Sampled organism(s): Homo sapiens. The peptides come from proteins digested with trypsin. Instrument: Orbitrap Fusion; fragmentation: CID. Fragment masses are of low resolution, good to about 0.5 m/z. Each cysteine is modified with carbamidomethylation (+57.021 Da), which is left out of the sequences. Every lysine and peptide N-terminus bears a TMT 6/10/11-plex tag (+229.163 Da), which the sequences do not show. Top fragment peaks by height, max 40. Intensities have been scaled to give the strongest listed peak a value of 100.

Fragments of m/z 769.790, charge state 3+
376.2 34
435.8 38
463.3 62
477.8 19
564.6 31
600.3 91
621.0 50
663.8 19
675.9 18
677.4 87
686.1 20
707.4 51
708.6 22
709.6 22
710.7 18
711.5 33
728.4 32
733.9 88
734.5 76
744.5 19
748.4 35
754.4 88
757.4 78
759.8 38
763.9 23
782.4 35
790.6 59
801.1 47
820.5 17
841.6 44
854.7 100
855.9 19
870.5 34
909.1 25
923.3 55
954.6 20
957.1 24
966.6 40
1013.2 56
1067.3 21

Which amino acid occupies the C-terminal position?
Lysine (K).

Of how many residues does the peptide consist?
The peptide is 15 residues long.

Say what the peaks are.
- 376.2: y(1)
- 435.8: b(5)(2+)
- 463.3: y(2)
- 477.8: y(6)(2+)
- 564.6: b(7)(2+)
- 600.3: y(3)
- 621.0: b(8)(2+)
- 677.4: b(9)(2+)
- 728.4: y(4)
- 733.9: b(10)(2+)
- 763.9: precursor-H2O(3+)
- 790.6: b(11)(2+)
- 841.6: y(5)
- 854.7: b(12)(2+)
- 870.5: b(5)
- 923.3: b(13)(2+)
- 954.6: y(6)
- 966.6: b(14)(2+)

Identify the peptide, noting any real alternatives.
RQQLDEQILLLQHSK
Estimated confidence: 99%
Also possible: none

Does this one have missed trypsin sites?
No cut occurred after R1, so the count is 1.

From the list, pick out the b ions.
b5, b7, b8, b9, b10, b11, b12, b13 and b14.

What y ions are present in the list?
y1, y2, y3, y4, y5 and y6.